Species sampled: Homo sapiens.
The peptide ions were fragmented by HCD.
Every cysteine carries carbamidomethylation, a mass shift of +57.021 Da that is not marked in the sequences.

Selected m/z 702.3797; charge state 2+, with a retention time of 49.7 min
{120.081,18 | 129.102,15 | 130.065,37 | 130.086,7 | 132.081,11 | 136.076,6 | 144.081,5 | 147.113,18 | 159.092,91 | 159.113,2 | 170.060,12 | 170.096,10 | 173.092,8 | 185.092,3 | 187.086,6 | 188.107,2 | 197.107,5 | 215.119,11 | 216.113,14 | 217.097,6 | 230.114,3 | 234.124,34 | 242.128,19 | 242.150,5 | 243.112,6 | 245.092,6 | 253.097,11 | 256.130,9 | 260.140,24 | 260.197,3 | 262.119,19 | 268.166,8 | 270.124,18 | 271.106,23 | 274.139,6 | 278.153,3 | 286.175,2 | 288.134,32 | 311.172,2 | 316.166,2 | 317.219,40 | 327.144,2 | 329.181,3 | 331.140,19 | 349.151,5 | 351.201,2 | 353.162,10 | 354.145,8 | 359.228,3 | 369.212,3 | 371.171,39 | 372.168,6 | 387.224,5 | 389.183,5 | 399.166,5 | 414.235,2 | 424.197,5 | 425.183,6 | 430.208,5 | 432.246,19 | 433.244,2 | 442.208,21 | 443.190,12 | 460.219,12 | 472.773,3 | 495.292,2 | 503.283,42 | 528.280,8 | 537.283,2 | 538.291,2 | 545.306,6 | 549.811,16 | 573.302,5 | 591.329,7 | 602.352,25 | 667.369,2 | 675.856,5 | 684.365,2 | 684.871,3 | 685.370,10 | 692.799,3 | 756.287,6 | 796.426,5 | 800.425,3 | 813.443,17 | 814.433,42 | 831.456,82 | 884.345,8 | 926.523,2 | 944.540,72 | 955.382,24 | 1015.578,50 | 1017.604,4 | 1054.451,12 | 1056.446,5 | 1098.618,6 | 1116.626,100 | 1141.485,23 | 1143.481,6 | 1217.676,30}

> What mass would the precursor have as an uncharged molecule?
Evaluating 2 × (m/z − 1.00728) gives 1402.745 Da.

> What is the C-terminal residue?
Lysine (K).

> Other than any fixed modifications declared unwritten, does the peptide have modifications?
None to report.

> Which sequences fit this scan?
* WTTAIQTVADGLK, 0.99

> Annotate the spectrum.
129.102 y1-H2O+; 130.086 y1-NH3+; 147.113 y1+; 159.092 imm W; 173.092 int. TA; 230.114 int. QT; 242.150 int. IQ; 256.130 int. TTA-H2O; 260.140 a2+; 260.197 y2+; 268.166 int. TAI-H2O; 270.124 b2-H2O+; 274.139 int. TTA; 286.175 int. TAI; 288.134 b2+; 311.172 int. QTV-H2O; 317.219 y3+; 329.181 int. QTV; 371.171 b3-H2O+; 387.224 int. TTAI; 389.183 b3+; 414.235 y4-H2O+; 432.246 y4+; 442.208 b4-H2O+; 460.219 b4+; 472.773 y9++; 503.283 y5+; 545.306 a5+; 549.811 y11-H2O++; 573.302 b5+; 602.352 y6+; 813.443 y8-H2O+; 814.433 y8-NH3+; 831.456 y8+; 926.523 y9-H2O+; 944.540 y9+; 1015.578 y10+; 1098.618 y11-H2O+; 1116.626 y11+; 1217.676 y12+

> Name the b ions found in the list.
b2, b3, b4 and b5.

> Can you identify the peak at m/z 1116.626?
The peak at m/z 1116.626 is assigned to y11+, which represents the last 11 residues (TAIQTVADGLK), charge 1+.